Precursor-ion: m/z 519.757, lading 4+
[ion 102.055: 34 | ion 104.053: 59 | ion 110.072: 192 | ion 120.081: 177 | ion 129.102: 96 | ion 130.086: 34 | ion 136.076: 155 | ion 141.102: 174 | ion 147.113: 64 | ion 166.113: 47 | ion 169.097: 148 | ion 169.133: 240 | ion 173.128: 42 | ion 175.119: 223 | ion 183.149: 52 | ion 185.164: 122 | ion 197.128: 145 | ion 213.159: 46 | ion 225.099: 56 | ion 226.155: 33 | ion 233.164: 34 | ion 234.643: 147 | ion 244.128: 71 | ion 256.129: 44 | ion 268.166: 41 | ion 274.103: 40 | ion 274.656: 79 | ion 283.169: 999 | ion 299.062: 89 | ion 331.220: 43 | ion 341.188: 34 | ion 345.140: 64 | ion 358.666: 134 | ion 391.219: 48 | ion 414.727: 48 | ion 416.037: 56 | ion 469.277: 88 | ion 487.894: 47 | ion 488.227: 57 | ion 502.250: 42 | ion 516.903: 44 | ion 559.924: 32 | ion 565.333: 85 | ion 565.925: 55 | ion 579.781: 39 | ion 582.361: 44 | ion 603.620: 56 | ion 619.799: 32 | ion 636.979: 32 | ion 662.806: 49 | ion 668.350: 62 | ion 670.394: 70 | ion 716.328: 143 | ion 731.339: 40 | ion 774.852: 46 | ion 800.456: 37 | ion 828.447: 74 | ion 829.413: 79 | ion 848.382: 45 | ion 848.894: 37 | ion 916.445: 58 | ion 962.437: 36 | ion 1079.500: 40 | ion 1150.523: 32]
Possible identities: {"APVIFSHSSAYSLC[Trioxidation]PHRR": "90%"}
PTMs: trioxidation on C14
Formula: C90H138N28O27S
Monoisotopic mass: 2075.0007 Da
Cleavages seen: 14 of 17
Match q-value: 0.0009
Taxon: Mus musculus
Precursor neutral mass: 2074.999 Da
Matched peaks:
| m/z | ion |
|---|---|
| 283.169 | y(4)++ |
| 169.133 | internal PV-CO |
| 175.119 | y(1) |
| 110.072 | immonium H |
| 120.081 | immonium F |
| 141.102 | a(2) |
| 136.076 | immonium Y |
| 169.097 | b(2) |
| 234.643 | y(3)++ |
| 197.128 | internal PV |
| 716.328 | y(5) |
| 358.666 | y(5)++ |
| 185.164 | internal VI-CO |
| 565.333 | y(4) |
| 829.413 | y(6) |
| 274.656 | y(4)-NH3++ |
| 916.445 | y(7) |
| 488.227 | y(12)+++ iso1 |
| 603.620 | y(15)+++ |
| 225.099 | internal SH |
| 565.925 | y(14)+++ |
| 662.806 | y(11)++ |
| 391.219 | internal PHR |
| 166.113 | y(2)++ |
| 487.894 | y(12)+++ |
| 213.159 | internal VI |
| 774.852 | y(13)++ |
| 848.382 | y(14)++ |
| 516.903 | y(13)+++ |
| 331.220 | y(2) |
| 268.166 | b(3) |
| 731.339 | y(12)++ |
| 1079.500 | y(8) |

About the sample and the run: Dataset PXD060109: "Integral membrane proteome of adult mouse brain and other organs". The biological material was derived from Mus musculus. Experimental condition: genotype: wild type; material: kidney; extract: integral membrane fraction (carbonate-extracted); time: adult. Protease for the digest: trypsin.